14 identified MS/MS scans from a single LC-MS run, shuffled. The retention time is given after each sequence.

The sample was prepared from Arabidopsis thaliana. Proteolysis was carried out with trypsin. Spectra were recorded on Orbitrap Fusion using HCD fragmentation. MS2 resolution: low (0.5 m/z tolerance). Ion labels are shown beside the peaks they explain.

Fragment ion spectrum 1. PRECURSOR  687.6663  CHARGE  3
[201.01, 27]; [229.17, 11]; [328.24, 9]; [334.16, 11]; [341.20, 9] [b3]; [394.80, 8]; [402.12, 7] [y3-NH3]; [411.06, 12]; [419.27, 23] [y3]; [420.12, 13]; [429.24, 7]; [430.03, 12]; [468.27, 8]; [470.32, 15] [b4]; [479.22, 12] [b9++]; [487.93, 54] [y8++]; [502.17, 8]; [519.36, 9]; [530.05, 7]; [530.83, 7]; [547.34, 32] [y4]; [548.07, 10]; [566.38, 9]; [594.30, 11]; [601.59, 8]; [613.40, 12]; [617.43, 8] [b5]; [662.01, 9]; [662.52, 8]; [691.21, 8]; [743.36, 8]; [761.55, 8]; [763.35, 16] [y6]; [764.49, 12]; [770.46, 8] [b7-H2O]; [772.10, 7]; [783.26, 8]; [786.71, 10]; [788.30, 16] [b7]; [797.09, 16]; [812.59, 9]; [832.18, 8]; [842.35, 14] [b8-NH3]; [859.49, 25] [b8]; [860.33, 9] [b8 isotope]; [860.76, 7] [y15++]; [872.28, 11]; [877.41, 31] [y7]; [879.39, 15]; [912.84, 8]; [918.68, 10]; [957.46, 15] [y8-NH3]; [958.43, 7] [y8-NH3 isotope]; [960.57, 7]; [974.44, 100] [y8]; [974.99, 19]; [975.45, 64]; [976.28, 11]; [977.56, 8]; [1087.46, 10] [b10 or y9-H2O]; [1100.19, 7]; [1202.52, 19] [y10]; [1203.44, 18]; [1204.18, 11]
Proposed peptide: VLQEFNGAPMPNTDQPFR
Assignment confidence: 99%
Not ruled out: none
RT: 59.4 min

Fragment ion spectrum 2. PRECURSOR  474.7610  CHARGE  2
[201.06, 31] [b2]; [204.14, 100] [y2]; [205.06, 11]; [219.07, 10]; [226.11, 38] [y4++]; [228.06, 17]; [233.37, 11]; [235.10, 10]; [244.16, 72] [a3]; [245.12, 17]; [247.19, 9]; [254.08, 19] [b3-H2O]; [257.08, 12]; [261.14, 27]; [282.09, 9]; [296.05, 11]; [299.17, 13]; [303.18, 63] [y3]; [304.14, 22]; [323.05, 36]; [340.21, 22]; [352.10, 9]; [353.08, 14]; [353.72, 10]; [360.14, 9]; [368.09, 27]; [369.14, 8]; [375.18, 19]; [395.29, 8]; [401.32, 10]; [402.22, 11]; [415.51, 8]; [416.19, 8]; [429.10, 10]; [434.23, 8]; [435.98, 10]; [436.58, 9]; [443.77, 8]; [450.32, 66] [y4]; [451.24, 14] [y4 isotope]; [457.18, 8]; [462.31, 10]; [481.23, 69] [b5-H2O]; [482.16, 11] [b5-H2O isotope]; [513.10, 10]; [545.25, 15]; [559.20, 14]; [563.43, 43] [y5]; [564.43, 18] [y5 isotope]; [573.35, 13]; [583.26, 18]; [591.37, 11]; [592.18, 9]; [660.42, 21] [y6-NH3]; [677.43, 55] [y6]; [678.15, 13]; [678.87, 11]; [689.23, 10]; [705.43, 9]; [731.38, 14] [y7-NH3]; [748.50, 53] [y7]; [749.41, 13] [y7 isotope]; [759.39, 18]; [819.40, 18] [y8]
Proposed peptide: EAANLFVGK
Assignment confidence: 99%
Not ruled out: none
RT: 41.7 min

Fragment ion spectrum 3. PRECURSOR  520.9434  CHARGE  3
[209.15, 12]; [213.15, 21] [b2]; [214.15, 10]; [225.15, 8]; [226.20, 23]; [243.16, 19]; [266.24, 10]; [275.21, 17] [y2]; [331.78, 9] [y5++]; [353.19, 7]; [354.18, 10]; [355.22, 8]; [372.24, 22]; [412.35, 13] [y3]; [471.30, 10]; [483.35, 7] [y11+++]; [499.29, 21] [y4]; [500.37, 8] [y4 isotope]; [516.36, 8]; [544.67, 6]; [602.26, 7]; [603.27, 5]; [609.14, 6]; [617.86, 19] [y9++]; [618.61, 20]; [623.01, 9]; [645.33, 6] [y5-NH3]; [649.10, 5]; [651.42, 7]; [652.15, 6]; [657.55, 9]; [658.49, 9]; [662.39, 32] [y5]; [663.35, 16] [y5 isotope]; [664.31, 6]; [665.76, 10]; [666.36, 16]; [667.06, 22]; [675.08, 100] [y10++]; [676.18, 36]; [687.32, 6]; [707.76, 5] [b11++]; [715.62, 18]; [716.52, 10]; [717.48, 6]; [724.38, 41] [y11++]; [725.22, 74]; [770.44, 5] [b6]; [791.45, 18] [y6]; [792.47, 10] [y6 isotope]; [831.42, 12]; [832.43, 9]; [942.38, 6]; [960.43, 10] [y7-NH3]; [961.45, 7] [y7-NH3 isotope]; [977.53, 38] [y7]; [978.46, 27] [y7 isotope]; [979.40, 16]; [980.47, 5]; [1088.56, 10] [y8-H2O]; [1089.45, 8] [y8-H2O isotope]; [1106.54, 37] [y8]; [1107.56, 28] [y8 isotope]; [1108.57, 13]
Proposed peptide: IVNKEWEYSHKK
Assignment confidence: 99%
Not ruled out: none
RT: 22.8 min

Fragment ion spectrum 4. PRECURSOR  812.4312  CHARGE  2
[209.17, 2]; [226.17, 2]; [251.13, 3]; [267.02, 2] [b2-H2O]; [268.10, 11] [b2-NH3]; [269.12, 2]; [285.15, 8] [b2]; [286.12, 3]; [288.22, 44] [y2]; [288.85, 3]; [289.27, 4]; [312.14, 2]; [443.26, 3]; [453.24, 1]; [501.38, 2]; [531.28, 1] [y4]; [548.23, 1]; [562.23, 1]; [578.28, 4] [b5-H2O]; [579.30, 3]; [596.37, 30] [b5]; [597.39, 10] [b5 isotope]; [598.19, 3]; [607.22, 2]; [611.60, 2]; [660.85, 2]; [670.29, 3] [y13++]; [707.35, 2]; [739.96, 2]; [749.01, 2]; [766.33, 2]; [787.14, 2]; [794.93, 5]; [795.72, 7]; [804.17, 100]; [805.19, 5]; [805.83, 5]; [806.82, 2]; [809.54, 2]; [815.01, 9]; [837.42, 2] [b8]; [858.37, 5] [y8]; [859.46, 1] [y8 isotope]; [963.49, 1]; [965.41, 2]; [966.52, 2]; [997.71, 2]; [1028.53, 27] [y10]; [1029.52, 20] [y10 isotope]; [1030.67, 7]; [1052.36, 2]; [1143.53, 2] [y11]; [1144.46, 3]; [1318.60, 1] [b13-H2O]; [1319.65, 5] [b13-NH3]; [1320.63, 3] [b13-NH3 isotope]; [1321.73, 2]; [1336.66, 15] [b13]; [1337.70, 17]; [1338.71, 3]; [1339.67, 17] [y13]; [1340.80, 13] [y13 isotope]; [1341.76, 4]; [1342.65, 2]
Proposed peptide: QRPVDGLAGAQQDLR
Assignment confidence: 99%
Not ruled out: none
RT: 38.1 min

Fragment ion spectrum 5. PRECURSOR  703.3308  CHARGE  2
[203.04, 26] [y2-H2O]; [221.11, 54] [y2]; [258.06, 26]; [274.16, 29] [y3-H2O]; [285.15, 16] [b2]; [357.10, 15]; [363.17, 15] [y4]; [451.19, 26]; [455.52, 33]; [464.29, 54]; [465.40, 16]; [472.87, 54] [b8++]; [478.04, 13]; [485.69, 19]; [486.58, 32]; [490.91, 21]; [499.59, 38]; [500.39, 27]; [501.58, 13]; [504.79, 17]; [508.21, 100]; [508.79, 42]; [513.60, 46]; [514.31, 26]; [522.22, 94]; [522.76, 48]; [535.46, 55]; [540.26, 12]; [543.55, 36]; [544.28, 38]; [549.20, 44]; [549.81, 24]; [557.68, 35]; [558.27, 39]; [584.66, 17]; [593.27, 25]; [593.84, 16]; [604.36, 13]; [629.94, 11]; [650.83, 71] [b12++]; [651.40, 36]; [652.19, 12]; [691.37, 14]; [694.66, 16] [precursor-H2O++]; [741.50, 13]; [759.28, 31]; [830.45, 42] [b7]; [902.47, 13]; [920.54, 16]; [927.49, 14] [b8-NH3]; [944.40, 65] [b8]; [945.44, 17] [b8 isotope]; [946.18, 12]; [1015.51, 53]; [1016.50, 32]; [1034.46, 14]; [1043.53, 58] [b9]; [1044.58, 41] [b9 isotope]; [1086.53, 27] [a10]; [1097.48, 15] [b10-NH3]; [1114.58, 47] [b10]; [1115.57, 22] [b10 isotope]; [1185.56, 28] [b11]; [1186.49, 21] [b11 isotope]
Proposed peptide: RKEESEANVAADS
Assignment confidence: 99%
Not ruled out: none
RT: 19.6 min

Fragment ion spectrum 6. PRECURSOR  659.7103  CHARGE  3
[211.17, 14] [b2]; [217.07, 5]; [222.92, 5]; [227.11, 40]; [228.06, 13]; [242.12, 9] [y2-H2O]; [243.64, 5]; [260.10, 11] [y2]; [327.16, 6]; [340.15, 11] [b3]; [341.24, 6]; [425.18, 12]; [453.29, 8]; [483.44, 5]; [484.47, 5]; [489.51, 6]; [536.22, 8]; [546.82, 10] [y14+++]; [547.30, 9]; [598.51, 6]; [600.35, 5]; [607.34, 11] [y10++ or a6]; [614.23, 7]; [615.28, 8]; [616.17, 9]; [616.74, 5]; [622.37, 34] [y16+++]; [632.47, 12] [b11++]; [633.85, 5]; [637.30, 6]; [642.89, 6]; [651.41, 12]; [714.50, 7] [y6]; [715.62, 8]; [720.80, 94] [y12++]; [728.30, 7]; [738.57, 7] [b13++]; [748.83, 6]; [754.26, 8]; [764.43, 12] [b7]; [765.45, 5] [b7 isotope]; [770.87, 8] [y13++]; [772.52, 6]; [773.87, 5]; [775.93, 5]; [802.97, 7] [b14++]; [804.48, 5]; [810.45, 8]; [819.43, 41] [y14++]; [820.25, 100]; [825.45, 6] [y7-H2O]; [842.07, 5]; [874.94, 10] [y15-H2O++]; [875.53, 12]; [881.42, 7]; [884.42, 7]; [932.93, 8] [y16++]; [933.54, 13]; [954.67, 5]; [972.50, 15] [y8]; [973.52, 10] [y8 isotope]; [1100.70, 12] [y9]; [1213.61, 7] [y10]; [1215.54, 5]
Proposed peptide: LPEPTPEIKEEVLEILK
Assignment confidence: 99%
Not ruled out: none
RT: 74.0 min

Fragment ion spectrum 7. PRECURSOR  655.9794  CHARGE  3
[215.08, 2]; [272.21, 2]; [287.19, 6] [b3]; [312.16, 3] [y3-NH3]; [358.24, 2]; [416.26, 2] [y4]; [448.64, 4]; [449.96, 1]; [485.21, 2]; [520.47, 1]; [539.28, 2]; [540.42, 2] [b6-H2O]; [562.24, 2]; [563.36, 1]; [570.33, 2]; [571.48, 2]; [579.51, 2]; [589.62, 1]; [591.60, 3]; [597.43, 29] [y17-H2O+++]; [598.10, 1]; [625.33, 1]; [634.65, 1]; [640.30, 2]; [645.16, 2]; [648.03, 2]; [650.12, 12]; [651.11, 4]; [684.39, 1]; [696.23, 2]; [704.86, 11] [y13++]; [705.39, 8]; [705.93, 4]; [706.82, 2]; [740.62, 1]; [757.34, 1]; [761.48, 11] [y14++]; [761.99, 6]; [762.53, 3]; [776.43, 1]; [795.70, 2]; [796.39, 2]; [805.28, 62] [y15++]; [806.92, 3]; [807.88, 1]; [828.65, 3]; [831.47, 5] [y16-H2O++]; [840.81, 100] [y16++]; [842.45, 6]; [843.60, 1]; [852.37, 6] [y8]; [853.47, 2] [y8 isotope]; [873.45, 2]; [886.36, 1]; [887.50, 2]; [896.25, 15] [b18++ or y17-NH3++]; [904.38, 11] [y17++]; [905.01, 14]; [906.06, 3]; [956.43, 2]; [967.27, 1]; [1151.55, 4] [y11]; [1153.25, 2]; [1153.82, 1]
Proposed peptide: SAQASITRPSDSDSFSGPR
Assignment confidence: 99%
Not ruled out: none
RT: 35.5 min

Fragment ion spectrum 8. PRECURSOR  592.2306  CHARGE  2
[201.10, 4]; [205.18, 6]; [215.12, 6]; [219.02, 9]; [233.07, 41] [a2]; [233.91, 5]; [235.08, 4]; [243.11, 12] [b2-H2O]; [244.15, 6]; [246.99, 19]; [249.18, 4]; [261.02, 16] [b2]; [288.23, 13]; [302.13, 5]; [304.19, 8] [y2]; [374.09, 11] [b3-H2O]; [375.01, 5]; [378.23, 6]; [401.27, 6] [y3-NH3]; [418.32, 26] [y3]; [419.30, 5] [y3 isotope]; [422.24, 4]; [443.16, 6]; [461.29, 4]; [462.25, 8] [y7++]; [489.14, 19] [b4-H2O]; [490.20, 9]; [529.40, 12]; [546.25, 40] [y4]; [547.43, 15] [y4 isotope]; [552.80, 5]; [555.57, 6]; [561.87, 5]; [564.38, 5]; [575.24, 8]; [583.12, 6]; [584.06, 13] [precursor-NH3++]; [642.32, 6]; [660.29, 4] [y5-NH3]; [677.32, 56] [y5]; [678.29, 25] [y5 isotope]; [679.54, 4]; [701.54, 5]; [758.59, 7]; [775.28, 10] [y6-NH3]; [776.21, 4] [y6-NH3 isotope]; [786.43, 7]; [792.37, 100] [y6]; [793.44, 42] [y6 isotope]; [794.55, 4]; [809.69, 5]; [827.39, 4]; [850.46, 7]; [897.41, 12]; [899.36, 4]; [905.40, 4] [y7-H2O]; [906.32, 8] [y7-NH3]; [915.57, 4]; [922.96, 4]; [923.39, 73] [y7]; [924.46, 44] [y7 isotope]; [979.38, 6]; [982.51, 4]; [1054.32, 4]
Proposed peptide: EMMDMQNER
Assignment confidence: 99%
Not ruled out: none
RT: 32.3 min

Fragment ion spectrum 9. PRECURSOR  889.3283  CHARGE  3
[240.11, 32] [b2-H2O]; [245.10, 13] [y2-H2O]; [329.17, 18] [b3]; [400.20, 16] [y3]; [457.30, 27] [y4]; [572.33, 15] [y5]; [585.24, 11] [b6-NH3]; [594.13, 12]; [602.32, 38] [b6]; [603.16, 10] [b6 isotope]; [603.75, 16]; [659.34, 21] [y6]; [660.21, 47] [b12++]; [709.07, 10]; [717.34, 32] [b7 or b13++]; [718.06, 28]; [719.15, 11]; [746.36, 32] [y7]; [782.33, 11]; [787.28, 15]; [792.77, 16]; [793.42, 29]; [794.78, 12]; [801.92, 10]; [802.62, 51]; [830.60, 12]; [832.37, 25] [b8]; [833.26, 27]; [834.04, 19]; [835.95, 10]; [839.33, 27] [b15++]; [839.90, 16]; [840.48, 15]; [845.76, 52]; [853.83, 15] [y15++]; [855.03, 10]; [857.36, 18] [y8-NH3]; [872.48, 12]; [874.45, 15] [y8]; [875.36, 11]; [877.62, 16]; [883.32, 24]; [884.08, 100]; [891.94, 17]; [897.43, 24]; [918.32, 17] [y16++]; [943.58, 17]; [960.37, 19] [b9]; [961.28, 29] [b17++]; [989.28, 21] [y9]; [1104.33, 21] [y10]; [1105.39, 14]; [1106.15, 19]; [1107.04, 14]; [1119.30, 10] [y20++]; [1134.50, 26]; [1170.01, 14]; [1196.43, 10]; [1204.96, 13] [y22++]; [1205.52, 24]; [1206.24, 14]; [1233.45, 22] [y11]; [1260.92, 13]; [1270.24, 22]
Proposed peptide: KEATGDDDQKDDDEDDQSSDGHED
Assignment confidence: 99%
Not ruled out: none
RT: 17.0 min

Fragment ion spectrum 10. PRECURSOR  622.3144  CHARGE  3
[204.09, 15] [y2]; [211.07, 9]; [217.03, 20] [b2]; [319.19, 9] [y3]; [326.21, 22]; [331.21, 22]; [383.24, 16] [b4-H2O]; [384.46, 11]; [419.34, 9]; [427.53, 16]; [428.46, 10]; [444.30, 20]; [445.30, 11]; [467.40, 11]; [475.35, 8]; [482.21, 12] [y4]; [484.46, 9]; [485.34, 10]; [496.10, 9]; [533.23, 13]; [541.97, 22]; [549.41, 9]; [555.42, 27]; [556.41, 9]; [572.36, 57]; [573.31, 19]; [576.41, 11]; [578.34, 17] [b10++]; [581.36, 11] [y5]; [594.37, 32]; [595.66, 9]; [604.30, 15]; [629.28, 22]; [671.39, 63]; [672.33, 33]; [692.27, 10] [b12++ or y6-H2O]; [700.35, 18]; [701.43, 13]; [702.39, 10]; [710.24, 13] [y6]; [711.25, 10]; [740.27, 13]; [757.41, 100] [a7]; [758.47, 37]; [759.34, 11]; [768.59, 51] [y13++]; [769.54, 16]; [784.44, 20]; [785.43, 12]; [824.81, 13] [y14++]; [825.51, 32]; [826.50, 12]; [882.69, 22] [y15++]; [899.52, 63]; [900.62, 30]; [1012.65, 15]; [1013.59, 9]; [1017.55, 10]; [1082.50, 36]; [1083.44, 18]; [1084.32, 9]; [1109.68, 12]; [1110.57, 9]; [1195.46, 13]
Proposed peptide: TDIADRLEQLEVYDGK
Assignment confidence: 99%
Not ruled out: none
RT: 62.3 min

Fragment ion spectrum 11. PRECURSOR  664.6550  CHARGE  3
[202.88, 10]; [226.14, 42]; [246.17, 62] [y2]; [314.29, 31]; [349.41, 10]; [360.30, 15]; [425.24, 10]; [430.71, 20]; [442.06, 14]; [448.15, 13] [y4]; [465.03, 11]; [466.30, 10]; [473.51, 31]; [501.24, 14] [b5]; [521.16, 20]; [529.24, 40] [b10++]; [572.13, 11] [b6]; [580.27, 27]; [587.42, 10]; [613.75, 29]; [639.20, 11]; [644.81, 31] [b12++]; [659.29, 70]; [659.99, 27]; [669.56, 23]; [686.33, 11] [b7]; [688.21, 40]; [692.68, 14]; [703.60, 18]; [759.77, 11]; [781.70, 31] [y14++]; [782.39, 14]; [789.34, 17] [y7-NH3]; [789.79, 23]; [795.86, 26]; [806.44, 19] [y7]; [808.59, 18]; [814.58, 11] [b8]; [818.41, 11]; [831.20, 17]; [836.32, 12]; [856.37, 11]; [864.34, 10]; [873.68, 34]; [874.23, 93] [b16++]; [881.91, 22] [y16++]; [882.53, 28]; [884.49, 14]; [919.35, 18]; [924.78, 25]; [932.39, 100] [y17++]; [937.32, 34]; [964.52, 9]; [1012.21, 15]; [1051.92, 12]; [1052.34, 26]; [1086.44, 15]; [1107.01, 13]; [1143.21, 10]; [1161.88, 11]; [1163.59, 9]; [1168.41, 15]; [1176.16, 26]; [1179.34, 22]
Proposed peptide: KTEAAANKENETQESDVK
Assignment confidence: 99%
Not ruled out: none
RT: 17.6 min

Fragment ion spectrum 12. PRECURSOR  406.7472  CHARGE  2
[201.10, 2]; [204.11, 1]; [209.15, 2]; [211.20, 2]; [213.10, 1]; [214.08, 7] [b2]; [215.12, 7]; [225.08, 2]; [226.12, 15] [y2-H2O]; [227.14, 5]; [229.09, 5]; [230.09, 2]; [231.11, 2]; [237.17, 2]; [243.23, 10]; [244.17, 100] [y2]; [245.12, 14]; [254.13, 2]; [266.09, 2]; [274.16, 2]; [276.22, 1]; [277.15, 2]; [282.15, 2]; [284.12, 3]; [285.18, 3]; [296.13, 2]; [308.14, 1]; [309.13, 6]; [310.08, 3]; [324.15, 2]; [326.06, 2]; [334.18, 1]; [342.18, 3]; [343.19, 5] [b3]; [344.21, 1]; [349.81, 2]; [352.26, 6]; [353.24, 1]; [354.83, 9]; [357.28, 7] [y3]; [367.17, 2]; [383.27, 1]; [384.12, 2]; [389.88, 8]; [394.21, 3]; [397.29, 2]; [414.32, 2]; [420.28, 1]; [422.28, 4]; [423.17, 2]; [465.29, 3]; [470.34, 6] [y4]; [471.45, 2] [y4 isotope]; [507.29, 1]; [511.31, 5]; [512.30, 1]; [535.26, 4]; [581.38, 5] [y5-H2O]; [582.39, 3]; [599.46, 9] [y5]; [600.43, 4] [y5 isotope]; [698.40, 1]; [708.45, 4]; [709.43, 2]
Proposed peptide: NVELIPK
Assignment confidence: 99%
Not ruled out: none
RT: 40.9 min

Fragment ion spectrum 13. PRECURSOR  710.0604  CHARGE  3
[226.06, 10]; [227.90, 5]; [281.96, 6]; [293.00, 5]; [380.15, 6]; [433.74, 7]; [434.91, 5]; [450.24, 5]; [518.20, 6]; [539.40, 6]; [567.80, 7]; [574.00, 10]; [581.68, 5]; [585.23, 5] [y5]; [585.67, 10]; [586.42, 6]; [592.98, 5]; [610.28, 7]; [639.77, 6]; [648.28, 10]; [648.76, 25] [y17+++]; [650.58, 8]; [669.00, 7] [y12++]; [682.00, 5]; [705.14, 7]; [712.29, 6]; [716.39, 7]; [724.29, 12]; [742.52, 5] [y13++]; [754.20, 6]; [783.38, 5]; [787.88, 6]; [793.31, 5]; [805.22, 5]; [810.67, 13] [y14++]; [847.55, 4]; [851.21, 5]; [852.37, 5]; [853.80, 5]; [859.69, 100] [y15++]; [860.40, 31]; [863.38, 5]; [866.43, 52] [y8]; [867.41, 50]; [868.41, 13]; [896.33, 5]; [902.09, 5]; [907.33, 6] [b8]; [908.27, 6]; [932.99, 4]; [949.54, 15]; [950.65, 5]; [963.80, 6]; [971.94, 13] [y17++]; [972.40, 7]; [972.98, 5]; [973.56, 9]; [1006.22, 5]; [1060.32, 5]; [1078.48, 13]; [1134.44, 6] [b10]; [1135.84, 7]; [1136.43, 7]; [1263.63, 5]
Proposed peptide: GKPQPHFDQVKPALPALER
Assignment confidence: 99%
Not ruled out: none
RT: 45.3 min

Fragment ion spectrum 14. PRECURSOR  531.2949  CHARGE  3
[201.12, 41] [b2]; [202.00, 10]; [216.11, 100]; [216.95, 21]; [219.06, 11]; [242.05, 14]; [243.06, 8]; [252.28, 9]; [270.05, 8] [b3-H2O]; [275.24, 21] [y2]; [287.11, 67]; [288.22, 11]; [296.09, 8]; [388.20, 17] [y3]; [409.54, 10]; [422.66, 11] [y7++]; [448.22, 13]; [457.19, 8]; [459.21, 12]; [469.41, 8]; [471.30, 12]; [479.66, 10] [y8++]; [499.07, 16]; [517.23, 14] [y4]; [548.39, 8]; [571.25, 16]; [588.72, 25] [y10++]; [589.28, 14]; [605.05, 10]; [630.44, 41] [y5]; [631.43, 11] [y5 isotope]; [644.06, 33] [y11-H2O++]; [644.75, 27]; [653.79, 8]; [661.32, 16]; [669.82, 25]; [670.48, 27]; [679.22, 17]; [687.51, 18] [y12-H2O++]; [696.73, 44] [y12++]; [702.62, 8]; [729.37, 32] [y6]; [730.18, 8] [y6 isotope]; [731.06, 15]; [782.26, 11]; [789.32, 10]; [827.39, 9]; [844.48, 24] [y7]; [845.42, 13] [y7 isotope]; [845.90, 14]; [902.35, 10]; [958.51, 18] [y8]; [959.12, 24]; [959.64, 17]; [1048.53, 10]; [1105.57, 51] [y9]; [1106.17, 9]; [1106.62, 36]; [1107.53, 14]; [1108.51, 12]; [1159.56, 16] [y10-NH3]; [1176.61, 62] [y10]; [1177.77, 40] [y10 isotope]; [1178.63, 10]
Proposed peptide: SISQAFNDVLELKK
Assignment confidence: 99%
Not ruled out: none
RT: 61.8 min